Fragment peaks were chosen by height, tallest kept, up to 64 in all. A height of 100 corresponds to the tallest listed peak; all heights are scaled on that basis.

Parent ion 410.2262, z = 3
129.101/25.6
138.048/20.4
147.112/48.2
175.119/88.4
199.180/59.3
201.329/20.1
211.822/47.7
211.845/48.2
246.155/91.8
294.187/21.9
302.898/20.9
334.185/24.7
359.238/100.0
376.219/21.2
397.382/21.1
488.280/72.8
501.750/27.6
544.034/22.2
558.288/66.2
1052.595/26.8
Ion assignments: 175.119 = y1, 246.155 = y2, 359.238 = y3, 488.280 = y4, 501.750 = y8(2+), 558.288 = y9(2+), 199.180 = a2
Assignment: ILRENDELAR [0.99]
Calculated mass: 1227.6571 Da
Precursor error: -0.3 ppm
Share of listed intensity explained: 58%
Bonds covered: 6 of 9
Source protein: Putative cysteine ligase BshC (bshC, P55342)
Position in protein: 248-257
Observed mass: 1227.657 Da
Stretches of unproven order: R3-D6

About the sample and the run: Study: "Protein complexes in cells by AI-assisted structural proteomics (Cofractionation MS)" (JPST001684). Organism(s): Bacillus subtilis subsp. subtilis str. 168. Conditions of this sample: strain: 168. The proteins were cleaved with trypsin. Spectra from Q Exactive.